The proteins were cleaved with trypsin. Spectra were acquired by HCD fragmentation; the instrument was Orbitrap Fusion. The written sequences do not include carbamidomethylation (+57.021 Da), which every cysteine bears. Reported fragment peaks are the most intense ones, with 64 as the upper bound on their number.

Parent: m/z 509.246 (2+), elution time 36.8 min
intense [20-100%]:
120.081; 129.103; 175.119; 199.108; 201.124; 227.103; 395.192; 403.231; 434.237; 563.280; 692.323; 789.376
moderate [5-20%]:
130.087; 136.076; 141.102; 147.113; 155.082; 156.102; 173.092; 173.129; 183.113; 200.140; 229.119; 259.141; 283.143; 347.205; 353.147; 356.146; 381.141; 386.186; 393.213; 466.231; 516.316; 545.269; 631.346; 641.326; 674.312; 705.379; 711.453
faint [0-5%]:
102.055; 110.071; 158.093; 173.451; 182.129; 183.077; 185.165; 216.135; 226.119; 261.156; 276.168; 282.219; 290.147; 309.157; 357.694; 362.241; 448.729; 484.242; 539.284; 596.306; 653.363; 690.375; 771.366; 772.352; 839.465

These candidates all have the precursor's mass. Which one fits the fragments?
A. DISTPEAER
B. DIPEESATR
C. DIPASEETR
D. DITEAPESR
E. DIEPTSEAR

DIPEESATR, labeled B. A count of matched b and y ions gives 4 for A, 9 for B, 7 for C, 4 for D and 5 for E.

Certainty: 0.99
Peak labels: 102.055 imm E | 155.082 internal AT-H2O | 158.093 y1-NH3 | 173.092 internal AT | 175.119 y1 | 199.108 internal PE-CO | 201.124 a2 | 227.103 internal PE | 229.119 b2 | 259.141 y2-NH3 | 276.168 y2 | 347.205 y3 | 356.146 internal PEE | 386.186 y7-H2O(2+) | 395.192 y7(2+) | 434.237 y4 | 545.269 y5-H2O | 563.280 y5 | 674.312 y6-H2O | 692.323 y6 | 771.366 y7-H2O | 772.352 y7-NH3 | 789.376 y7